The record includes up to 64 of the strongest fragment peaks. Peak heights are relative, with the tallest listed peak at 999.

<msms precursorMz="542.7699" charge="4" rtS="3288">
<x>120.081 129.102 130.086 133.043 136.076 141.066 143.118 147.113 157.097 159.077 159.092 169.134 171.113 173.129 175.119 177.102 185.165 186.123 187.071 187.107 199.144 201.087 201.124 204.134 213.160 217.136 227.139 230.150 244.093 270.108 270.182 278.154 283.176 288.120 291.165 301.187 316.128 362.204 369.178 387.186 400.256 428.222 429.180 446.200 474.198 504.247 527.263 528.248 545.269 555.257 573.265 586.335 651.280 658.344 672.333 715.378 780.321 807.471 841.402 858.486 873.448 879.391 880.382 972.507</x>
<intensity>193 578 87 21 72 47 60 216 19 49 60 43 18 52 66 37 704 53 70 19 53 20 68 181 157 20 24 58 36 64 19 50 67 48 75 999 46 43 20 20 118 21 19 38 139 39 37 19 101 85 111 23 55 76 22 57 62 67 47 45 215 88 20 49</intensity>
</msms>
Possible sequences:
* TKAEIDLGEGFKVEC(cam)EASGK (99%)
Modifications: carbamidomethylation on C15
Elemental formula: C92H150N24O34S
Monoisotopic mass: 2167.0467 Da
Error: +1.7 ppm
Explained intensity: 50%
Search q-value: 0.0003
Protein match: OsmC family protein (TDE_1727, Q73LY5)
Protein positions: 7-26
Species: Treponema denticola
Order not fixed by the main ion series: T1-K2, E4-D6, L7-F11, C15-E16
Fragment annotation:
m/z 301.187: b3+
m/z 129.102: y1-H2O+
m/z 147.113: y1+
m/z 120.081: Imm-F
m/z 204.134: y2+
m/z 879.391: y8+
m/z 130.086: y1-NH3+
m/z 658.344: b6+
m/z 291.165: y3+
m/z 283.176: b3-H2O+
m/z 270.108: int. EAS-H2O
m/z 780.321: y7+
m/z 230.150: b2+
m/z 651.280: y6+
m/z 186.123: y2-H2O+
m/z 288.120: int. EAS
m/z 362.204: y4+
m/z 504.247: y9++
m/z 244.093: int. GEG
m/z 133.043: Imm-C(cam)
m/z 187.107: y2-NH3+

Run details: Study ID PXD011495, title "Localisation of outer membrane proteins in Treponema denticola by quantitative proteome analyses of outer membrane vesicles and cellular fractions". Organism of origin: Treponema denticola ATCC 35405. Conditions of this sample: strain: ATCC 35405. Digestion protease: trypsin. The data come from Q Exactive.